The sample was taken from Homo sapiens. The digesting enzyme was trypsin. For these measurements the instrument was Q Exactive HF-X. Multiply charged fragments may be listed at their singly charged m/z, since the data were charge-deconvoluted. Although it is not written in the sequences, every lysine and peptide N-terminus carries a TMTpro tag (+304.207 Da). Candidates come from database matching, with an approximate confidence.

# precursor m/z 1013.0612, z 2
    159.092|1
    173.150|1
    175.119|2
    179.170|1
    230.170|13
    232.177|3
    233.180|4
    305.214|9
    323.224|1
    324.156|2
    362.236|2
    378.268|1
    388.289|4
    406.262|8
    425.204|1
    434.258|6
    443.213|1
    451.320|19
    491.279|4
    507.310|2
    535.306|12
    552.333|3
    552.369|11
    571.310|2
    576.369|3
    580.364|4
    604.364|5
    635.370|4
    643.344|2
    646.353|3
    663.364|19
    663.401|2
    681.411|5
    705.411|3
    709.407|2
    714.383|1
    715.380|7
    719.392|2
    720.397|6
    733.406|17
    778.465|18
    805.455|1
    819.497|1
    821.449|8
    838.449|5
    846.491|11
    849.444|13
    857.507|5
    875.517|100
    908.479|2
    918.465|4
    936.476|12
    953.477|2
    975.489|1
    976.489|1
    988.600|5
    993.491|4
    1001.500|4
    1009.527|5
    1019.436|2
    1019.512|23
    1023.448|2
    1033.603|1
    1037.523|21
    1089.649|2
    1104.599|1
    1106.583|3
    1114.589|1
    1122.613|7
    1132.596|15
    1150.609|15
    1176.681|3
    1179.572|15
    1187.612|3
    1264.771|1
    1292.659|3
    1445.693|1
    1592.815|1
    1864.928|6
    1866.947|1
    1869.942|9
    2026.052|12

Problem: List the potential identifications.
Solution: TEQWSTLPPETK, 0.99

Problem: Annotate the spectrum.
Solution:
immonium W 159.092
tag ion 305.214
internal-PPE 324.156
a1 378.268
b1 406.262
internal-PPET 425.204
y1 451.320
a2 507.310
b2 535.306
y2 552.369
a3 635.370
b3 663.364
y3-H2O 663.401
y3 681.411
y4 778.465
a4 821.449
b4 849.444
y5-H2O 857.507
y5 875.517
a5 908.479
b5-H2O 918.465
b5 936.476
y6 988.600
a6 1009.527
b6-H2O 1019.512
b6 1037.523
y7 1089.649
a7 1122.613
b7-H2O 1132.596
b7 1150.609
y8 1176.681

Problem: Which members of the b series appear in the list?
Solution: b1, b2, b3, b4, b5, b6 and b7.

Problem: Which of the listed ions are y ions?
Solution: y1, y2, y3, y4, y5, y6, y7 and y8.

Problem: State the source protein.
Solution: Complement C4-A (C4A, P0C0L4), residues 1031 to 1042 (other genes whose proteins hold it: 1).